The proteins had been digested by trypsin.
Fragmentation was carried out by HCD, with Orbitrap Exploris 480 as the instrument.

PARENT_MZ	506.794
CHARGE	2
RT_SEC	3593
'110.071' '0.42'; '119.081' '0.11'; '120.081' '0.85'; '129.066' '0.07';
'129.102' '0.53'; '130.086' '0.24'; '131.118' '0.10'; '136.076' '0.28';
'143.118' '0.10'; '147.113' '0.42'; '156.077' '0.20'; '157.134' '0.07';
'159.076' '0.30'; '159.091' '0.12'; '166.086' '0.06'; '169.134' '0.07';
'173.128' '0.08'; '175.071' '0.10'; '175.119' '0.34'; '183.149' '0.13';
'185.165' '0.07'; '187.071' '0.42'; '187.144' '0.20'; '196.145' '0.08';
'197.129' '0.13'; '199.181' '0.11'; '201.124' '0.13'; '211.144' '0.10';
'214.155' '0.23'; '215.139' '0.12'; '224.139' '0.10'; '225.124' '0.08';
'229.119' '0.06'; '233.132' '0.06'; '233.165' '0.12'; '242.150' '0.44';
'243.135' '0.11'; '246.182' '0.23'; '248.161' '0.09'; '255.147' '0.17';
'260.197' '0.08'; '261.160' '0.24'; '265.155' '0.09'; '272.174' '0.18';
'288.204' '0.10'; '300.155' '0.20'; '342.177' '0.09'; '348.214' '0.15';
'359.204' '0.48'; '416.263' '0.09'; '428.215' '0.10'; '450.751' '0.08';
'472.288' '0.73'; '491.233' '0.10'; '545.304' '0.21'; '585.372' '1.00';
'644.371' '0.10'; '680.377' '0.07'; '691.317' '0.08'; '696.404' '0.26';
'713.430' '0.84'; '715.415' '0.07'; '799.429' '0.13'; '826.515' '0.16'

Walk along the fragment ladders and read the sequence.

For the precursor at m/z 506.794 in charge state 2+, the neutral mass is 1011.573 Da.

y ladder from the C-terminus, baseline water + proton = 19.018:
y1 175.119: +156.101 = R
y2 272.174: +97.055 = P
y3 359.204: +87.030 = S
y4 472.288: +113.084 = L/I
y5 585.372: +113.084 = L/I
y6 713.430: +128.058 = Q
y7 826.515: +113.085 = L/I
Last y ion to whole peptide (MH+): 186.07 = a gap that may be W, or A + D, or E + G (this step gives no order)

b ladder (N-terminus first), start = proton (1.007):
b? 187.071: +186.064 = a gap that may be W, or A + D, or E + G (this step gives no order)
b? 300.155: +113.084 = L/I
b? 428.215: +128.060 = Q

Sequence with mass gaps: {186.064}LQLLSPR. I and L are not distinguished.

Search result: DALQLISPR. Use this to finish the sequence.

186.064: DA, 186.064 by calculation
Whole peptide: calculated 1011.571 Da, measured 1011.573.

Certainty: 99%
Fragment ions: 585.37 is y5 | 713.43 is y6 | 472.29 is y4 | 359.20 is y3 | 242.15 is int LQ | 187.07 is b2 | 175.12 is y1 | 159.08 is a2 | 696.40 is y6-NH3 | 214.16 is int LQ-CO | 300.16 is b3 | 272.17 is y2 | 255.15 is y2-NH3 | 826.52 is y7 | 348.21 is y6-H2O(2+) | 201.12 is int IS | 428.22 is b4 | 342.18 is y3-NH3 | 173.13 is int IS-CO